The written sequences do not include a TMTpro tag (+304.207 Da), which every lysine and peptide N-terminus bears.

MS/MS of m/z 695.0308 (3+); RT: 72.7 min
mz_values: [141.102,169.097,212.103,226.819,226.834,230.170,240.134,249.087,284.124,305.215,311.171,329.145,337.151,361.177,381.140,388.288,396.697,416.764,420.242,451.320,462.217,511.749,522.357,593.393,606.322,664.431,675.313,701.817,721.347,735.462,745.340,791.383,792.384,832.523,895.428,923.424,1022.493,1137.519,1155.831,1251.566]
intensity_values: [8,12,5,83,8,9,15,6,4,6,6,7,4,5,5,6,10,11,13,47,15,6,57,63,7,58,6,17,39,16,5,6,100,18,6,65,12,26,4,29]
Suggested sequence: DWDAMVDNPAAAAK
Confidence: 99%
Other contenders: n/a
Modified residues: only the fixed ones
Precursor mass error: +0.2 ppm
Bond coverage: 13 of 13
Neutral mass: 2082.071 Da
Fragment annotation:
mz,ion
792.384,b4
923.424,b5
593.393,y3
664.431,y4
522.357,y2
451.320,y1
721.347,b3
1251.566,b8
1137.519,b7
832.523,y6
735.462,y5
240.134,PAA internal
420.242,b1
1022.493,b6
169.097,PA internal
416.764,y6 2+
141.102,PA-CO internal
329.145,VDN internal
606.322,b2
311.171,PAAA internal
305.215,cleaved tag
895.428,a5
212.103,NP internal

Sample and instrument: For digestion, trypsin was used. Measured on Orbitrap Fusion Lumos.